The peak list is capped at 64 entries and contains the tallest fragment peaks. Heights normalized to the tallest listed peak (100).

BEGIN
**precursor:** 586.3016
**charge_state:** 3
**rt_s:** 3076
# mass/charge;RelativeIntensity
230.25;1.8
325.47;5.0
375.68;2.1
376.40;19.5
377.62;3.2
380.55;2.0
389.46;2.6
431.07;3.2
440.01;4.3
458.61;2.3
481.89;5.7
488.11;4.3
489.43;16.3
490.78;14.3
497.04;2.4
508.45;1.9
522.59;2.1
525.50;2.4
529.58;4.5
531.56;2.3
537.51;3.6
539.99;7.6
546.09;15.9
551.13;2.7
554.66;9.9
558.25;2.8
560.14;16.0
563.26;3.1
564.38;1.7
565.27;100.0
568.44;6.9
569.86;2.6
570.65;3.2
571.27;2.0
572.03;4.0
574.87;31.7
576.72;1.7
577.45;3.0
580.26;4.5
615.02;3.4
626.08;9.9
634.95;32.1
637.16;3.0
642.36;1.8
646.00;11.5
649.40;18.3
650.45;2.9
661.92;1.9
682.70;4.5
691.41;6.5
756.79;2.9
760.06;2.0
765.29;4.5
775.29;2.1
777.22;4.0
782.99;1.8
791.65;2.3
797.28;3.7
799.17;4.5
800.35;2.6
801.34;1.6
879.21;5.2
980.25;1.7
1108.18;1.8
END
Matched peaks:
376.40  y1+
489.43  y2+
649.40  y3+
497.04  y6++
765.29  b5+
490.78  b7++
554.66  b8++
634.95  b9++
546.09  b8-H2O++
626.08  b9-H2O++
650.45  y3+ 13C
Sequence: [TMT6plex]-EGDSFNTQC[Carbamidomethyl]LK[TMT6plex], probability 99%
Elemental formula: C69[13C]8H123N17[15N]2O25S; Theoretical neutral mass: 1755.8867 Da; Matched intensity: 32%; From protein: Trafficking protein particle complex subunit 12 (TRAPPC12, Q8WVT3); Order not fixed by the main ion series: E1-F5, N6-T7

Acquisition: The sample derives from Homo sapiens. The sample: run type: fraction series; material: hiPSC-derived pancreatic endocrine cells and adult pancreatic islets (mixed in TMT pool); extract: basic pH reversed-phase peptide fraction. The protease here was trypsin. Spectra from Orbitrap Fusion, fragmentation method CID. The fragment scans are low resolution (about ±0.5 m/z).